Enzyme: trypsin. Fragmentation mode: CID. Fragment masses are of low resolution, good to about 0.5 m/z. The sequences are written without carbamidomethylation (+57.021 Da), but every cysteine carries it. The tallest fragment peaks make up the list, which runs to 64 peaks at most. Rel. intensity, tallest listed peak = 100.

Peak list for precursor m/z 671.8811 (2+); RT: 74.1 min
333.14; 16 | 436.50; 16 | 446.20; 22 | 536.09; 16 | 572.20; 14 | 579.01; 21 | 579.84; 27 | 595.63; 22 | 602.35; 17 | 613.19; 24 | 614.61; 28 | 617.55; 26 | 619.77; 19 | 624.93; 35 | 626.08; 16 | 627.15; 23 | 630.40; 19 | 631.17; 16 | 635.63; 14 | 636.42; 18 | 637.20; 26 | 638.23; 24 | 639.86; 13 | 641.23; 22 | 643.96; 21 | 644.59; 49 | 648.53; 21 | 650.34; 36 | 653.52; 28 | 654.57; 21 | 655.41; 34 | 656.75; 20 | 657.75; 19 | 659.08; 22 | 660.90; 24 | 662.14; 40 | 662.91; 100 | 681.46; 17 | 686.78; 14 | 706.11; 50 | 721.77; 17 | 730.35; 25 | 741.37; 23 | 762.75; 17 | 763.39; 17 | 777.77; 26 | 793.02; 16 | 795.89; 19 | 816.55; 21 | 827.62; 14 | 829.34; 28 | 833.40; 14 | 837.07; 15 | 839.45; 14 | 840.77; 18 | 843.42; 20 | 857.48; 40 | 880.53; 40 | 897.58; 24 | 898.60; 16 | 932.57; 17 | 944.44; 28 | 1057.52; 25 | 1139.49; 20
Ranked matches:
* DAVITLQGVLEGK (0.50)
* DAVLTLQGVLEGK (0.50)
The sequence fits with Ile and with Leu.
Measured neutral mass: 1341.748 Da
Ions assigned for the leading candidate:
333.14  y3
446.20  y4
579.01  y11++
602.35  y6
613.19  b6
662.91  precursor-H2O++
730.35  y7
741.37  b7
843.42  y8
944.44  y9
1057.52  y10
1139.49  b11